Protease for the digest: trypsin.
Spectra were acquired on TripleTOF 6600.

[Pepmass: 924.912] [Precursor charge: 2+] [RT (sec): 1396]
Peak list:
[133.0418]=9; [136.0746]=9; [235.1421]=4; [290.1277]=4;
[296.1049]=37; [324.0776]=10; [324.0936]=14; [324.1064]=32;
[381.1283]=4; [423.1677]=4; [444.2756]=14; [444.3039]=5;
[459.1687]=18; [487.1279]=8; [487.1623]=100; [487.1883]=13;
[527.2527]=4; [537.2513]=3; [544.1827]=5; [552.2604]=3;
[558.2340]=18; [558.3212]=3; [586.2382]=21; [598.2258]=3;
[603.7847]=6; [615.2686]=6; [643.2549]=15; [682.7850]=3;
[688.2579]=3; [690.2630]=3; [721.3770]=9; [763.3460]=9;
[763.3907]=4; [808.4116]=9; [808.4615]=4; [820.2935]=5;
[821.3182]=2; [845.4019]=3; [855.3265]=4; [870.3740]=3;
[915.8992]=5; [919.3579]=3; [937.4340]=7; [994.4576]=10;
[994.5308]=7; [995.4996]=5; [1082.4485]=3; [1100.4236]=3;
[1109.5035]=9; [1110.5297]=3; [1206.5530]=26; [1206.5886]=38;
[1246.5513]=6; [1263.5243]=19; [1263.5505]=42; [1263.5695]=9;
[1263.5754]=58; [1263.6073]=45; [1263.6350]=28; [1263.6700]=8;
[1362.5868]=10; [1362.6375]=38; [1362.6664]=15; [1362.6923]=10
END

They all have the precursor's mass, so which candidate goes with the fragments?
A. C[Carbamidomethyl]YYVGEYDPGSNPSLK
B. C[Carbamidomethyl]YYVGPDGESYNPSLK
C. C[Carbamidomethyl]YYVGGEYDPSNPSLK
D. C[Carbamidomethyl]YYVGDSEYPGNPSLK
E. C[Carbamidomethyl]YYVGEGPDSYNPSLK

B, which is C[Carbamidomethyl]YYVGPDGESYNPSLK. Matches (b and y ions) = 10 for A, 14 for B, 10 for C, 10 for D and 12 for E.

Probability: 99%
Peak identities: 444.2756: y4, 558.3212: y5, 721.3770: y6, 808.4116: y7, 1109.5035: y10, 1206.5530: y11, 603.7847: y11^2, 1263.5754: y12, 1362.6664: y13, 763.3460: y14^2, 324.1064: b2, 487.1623: b3, 586.2382: b4, 643.2549: b5, 855.3265: b7, 1246.5513: y12-NH3, 133.0418: a1, 296.1049: a2, 459.1687: a3, 558.2340: a4, 915.8992: prec-H2O^2, 136.0746: imm(Y)